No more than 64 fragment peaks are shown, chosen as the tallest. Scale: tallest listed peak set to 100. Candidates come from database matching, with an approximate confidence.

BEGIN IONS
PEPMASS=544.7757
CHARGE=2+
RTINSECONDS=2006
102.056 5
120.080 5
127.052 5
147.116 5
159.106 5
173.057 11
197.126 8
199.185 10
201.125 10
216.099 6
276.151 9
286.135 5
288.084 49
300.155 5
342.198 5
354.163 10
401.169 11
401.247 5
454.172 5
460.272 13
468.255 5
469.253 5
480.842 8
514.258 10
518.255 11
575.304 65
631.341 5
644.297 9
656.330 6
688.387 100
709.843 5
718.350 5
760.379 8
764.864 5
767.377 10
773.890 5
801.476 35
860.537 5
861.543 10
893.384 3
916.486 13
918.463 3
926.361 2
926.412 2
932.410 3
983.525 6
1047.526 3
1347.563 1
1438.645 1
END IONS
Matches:
  DGDLLDAIEK 99%
Chemical formula: C46H77N11O19
Calculated mass: 1087.5397 Da
Backbone bonds with an ion: 6 of 9
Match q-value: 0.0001
Taxon: Actinidia chinensis
Order taken from the database: D1-G2, A7-I8, E9-K10
Fragment assignments: y6 = 688.387; y5 = 575.304; b3 = 288.084; y7 = 801.476; y4 = 460.272; y8 = 916.486; b2 = 173.057; b4 = 401.169; b5 = 514.258; y2 = 276.151; immonium E = 102.056; LDA internal = 300.155; y7(2+) = 401.247

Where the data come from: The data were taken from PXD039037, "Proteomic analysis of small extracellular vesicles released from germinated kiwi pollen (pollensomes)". Organism: Actinidia chinensis. Extracellular vesicles (pollensomes) were isolated from the medium of kiwi pollen germinated in vitro and profiled by proteomics. The aim was to characterise the vesicle proteome and its markers such as ALIX homolog. Experimental condition: material: extracellular vesicles from pollen; treatment: germinated pollen; medium: germination medium (10% sucrose, boric acid, calcium nitrate). Peptides were generated by digestion with trypsin. Mass spectrometer used: TripleTOF 6600.